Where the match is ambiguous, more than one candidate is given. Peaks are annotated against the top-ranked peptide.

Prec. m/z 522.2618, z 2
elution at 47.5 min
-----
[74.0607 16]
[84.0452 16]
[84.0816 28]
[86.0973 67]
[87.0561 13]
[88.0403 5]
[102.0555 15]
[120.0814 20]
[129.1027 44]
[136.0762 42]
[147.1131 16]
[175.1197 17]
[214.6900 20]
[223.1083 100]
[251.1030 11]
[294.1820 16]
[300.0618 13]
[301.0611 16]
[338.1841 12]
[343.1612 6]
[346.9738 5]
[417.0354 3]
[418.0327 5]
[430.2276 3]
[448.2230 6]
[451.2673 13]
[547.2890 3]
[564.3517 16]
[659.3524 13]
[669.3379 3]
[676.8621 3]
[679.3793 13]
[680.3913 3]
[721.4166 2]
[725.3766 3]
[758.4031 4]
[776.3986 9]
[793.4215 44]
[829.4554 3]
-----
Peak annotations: y1 +R 175.12; y2 +Y 338.18; y3 +I 451.27; y4 +L 564.35; y5 +D 679.38; y6 +N 793.42; b2 +SY 251.10; y6-NH3 776.40; a2 223.11; int NDL 343.16; immonium L/I 86.10; immonium N 87.06; immonium D 88.04; immonium Y 136.08
Interpretation: SYNDLIYR
Conf.: 0.99
Elemental formula: C47H70N12O15 | Precursor error: +0.7 ppm | Matched intensity: 57% | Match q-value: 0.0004 | From protein: Knob associated heat shock protein 40 (PF3D7_0201800, O96123) | Residues: 328-335 | Precursor neutral mass: 1042.509 Da | Stretches of unproven order: S1-Y2

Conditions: The origin of the sample is Plasmodium falciparum 3D7. Sample details: strain: 3D7. Enzyme used for proteolysis: trypsin. Instrument = Q Exactive HF-X; fragmentation = HCD.